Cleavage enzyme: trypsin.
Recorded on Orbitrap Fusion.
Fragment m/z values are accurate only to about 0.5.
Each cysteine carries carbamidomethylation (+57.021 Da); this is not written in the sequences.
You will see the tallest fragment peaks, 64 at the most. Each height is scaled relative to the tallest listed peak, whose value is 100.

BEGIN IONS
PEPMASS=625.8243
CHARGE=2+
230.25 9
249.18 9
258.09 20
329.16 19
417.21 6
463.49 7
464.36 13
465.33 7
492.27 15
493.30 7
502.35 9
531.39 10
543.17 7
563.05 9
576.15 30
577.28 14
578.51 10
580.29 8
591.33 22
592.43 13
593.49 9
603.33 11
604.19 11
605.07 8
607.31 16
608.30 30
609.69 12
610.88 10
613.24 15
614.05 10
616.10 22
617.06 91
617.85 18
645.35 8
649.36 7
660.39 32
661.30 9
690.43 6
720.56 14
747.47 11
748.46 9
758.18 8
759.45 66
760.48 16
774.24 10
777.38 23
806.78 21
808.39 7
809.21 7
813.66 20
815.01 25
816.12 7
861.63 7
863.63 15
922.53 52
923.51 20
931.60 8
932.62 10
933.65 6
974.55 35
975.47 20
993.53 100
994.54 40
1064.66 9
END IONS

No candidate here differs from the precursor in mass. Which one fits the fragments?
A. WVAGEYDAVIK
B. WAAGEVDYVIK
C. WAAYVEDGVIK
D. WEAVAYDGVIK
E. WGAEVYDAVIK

C; WAAYVEDGVIK. Matches among the b and y ions: 2 for A, 6 for B, 11 for C, 3 for D and 2 for E.

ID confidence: 0.99
Fragment matches:
m/z 230.25: a2
m/z 258.09: b2
m/z 329.16: b3
m/z 492.27: b4
m/z 531.39: y5
m/z 591.33: b5
m/z 617.06: p-H2O++
m/z 660.39: y6
m/z 661.30: y6 13C
m/z 759.45: y7
m/z 760.48: y7 13C
m/z 922.53: y8
m/z 923.51: y8 13C
m/z 993.53: y9
m/z 994.54: y9 13C
m/z 1064.66: y10